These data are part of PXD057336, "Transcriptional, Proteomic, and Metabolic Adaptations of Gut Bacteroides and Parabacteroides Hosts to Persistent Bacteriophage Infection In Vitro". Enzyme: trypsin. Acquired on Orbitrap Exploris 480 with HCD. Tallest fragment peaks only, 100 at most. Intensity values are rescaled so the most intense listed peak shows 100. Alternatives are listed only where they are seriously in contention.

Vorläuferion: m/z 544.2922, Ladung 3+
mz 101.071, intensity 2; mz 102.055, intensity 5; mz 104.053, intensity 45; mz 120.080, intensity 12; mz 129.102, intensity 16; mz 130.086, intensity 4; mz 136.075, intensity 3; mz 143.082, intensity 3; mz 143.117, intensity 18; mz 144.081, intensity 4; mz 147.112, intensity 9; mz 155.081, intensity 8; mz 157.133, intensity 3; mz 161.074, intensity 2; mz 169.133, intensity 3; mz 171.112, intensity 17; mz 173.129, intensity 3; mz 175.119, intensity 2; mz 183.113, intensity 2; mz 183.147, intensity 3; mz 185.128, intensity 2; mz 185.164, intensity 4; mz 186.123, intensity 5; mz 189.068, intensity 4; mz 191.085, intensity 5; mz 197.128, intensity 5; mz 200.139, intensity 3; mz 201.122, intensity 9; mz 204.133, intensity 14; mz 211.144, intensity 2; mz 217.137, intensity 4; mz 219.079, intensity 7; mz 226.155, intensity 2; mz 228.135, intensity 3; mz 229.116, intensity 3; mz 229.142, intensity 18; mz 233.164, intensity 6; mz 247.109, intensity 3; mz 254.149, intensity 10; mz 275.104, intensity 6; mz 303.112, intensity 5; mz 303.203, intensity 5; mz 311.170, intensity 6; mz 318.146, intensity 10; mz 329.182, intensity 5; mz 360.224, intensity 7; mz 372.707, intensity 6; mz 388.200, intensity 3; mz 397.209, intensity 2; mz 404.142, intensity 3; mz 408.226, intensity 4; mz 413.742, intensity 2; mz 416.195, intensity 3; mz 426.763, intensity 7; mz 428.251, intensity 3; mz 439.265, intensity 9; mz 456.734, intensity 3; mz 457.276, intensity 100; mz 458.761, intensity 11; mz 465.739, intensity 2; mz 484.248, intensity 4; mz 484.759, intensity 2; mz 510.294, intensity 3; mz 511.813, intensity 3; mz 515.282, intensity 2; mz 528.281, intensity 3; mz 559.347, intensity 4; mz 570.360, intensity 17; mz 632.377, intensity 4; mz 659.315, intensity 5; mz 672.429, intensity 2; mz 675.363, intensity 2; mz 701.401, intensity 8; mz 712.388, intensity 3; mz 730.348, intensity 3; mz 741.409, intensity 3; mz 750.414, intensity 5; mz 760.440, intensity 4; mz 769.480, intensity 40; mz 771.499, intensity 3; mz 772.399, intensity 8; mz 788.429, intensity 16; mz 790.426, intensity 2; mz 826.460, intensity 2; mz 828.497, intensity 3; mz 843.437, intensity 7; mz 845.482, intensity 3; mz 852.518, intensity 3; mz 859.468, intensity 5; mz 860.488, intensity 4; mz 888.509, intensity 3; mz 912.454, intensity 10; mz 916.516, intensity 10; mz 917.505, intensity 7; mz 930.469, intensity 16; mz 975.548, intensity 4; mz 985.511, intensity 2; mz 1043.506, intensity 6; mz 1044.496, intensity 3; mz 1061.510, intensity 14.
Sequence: MGNLKDLASMIPGVGK
Probability correct: 99%
PTMs: none
Calculated monoisotopic mass: 1629.8582 Da
Precursor mass error: -2.1 ppm
Intensity explained: 60%
Bond coverage: 14 of 15
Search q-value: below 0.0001
Residues the ladder does not order: K5-D6
Annotation: 457.276 y5; 104.053 imm(M); 229.142 y5^2; 570.360 y6; 930.469 b9; 129.102 y1-18; 788.429 y8; 204.133 y2; 1061.510 b10; 254.149 internal PGV; 912.454 b9-18; 147.112 y1; 201.122 internal DL-28; 772.399 b7; 701.401 y7; 155.081 internal PG; 360.224 y4; 843.437 b8; 219.079 internal SM; 1043.506 b10-18; 311.170 internal PGVG; 303.112 b3; 859.468 y9; 659.315 b6; 303.203 y3; 750.414 y15^2; 186.123 y2-18; 191.085 internal SM-28; 130.086 y1-17; 189.068 b2; 229.116 internal DL; 183.147 internal IP-28; 157.133 internal LA-28; 456.734 b9-18^2; 428.251 internal KDLA; 200.139 internal NL-28; 416.195 b4; 388.200 a4; 228.135 internal NL; 741.409 y15-18^2; 211.144 internal IP; 465.739 b9^2; 185.128 internal LA; 161.074 a2
Probably co-isolated: AVM[+15.9949]PLADLIK (2+), giving 171.112 b2; 318.146 b3; 528.281 b5; 559.347 y5; 672.429 y6; 769.480 y7; 916.516 y8